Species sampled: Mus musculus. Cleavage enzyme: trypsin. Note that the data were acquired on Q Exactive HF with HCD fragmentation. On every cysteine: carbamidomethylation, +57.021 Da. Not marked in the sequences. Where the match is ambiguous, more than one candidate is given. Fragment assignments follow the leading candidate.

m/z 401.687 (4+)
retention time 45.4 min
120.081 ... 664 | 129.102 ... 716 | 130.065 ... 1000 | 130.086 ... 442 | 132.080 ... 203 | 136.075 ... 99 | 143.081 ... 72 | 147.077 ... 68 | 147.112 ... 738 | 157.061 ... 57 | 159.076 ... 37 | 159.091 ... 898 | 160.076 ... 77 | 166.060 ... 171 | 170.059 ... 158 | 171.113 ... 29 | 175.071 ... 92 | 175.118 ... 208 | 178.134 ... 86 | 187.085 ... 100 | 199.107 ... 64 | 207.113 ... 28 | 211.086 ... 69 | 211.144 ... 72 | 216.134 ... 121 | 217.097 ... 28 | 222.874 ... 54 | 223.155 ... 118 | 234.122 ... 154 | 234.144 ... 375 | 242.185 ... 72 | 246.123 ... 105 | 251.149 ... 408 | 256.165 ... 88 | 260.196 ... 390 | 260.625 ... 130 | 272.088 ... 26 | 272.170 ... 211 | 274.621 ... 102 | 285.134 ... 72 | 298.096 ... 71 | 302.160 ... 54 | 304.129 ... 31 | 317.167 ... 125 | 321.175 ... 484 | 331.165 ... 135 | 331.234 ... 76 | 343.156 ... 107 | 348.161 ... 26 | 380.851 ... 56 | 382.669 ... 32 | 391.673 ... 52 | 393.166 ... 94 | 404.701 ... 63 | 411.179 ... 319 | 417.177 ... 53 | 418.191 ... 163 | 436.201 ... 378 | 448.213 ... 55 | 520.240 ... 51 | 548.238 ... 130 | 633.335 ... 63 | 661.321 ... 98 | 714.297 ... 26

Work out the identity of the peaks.
y1 147.112
y2 234.144
y3 321.175
y4 436.201
b2 251.149
b3 411.179
b5 661.321
b5^2+ 331.165
b6^2+ 404.701
b7^2+ 448.213
y1-H2O 129.102
y1-NH3 130.086
y2-H2O 216.134
y4-H2O 418.191
b3-H2O 393.166
a2 223.155
int. SS-CO 147.077
int. SS-H2O 157.061
int. SS 175.071
int. HF 285.134
int. HC 298.096
int. HCLH 548.238
F immonium 120.081
W immonium 159.091

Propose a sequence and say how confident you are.
LHCLHFSSWDSSK [0.99]

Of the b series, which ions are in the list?
b2, b3, b5, b6 and b7.

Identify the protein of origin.
WD repeat and HMG-box DNA-binding protein 1 (Wdhd1, P59328), residues 504 to 516.

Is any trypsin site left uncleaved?
No, none.